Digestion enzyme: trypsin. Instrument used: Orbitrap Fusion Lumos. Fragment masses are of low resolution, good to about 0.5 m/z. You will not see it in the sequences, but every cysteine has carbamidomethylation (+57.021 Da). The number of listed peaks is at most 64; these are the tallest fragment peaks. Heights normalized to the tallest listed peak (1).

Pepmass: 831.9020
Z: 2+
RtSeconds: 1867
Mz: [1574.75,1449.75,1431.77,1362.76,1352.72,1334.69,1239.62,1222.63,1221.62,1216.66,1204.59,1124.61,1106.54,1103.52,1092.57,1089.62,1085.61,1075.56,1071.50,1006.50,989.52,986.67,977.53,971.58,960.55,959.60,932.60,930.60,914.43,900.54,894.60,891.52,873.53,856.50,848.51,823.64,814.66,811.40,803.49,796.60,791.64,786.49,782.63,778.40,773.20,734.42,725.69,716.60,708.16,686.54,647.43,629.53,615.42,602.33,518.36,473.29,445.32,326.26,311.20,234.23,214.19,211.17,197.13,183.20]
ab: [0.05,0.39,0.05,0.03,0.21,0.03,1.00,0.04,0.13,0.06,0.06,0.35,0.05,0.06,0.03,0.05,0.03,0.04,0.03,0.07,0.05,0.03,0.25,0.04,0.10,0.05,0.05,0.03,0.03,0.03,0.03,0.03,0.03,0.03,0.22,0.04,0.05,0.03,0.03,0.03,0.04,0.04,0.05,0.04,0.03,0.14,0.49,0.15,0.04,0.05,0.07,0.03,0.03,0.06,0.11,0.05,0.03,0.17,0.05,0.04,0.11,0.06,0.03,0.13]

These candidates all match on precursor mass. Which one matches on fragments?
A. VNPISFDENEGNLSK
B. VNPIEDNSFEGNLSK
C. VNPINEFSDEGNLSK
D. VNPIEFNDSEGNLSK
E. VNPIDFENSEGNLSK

E: VNPIDFENSEGNLSK. Count the b and y ions that match: 12 for A, 10 for B, 11 for C, 12 for D and 15 for E.

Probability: 99%
Matched peaks: 234.23 [y2], 518.36 [y5], 647.43 [y6], 734.42 [y7], 848.51 [y8], 977.53 [y9], 1124.61 [y10], 1239.62 [y11], 1352.72 [y12], 1449.75 [y13], 725.69 [y13++], 782.63 [y14++], 214.19 [b2], 311.20 [b3], 686.54 [b6], 959.60 [y9-H2O], 960.55 [y9-NH3], 1106.54 [y10-H2O], 1221.62 [y11-H2O], 1334.69 [y12-H2O], 1431.77 [y13-H2O], 716.60 [y13-H2O++], 197.13 [b2-NH3]